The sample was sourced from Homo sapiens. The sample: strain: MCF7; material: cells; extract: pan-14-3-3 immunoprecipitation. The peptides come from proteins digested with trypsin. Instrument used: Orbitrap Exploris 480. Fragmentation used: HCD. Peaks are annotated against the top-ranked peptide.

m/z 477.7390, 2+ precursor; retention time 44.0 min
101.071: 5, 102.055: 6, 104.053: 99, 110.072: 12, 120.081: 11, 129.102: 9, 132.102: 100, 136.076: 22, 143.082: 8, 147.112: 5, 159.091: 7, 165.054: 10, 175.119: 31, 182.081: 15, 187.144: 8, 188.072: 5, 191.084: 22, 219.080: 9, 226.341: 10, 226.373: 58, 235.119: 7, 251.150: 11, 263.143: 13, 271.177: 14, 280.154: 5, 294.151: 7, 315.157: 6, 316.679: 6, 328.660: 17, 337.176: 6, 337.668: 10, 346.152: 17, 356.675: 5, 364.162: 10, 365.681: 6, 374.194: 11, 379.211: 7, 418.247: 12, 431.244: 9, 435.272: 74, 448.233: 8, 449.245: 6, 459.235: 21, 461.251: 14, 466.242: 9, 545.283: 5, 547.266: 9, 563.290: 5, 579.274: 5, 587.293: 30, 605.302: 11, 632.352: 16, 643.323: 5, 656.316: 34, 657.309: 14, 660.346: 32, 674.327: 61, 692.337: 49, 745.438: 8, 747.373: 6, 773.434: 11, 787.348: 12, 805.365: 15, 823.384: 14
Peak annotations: 132.102 is y1+ +L, 263.143 is y2+ +M, 364.162 is b3+ +EPH, 605.302 is b5+ +LQ, 692.337 is b6+ +S, 823.384 is b7+ +M, 346.152 is b3-H2O+, 459.235 is b4-H2O+, 587.293 is b5-H2O+, 294.151 is b5-H2O++, 674.327 is b6-H2O+, 337.668 is b6-H2O++, 805.365 is b7-H2O+, 102.055 is a1+, 191.084 is int SM-CO, 219.080 is int SM, 235.119 is int PH, 251.150 is int HL, 379.211 is int HLQ, 466.242 is int HLQS, 101.071 is immonium Q, 104.053 is immonium M, 110.072 is immonium H
Shortlist:
1. EPHLQSML (95%)
Modified residues: none
Formula: C41H67N11O13S
Theoretical neutral mass: 953.4641 Da
Mass error: -0.6 ppm
Explained intensity: 49%
Bonds covered: 4 of 7
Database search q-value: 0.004
Organism: Homo sapiens
Precursor neutral mass: 953.463 Da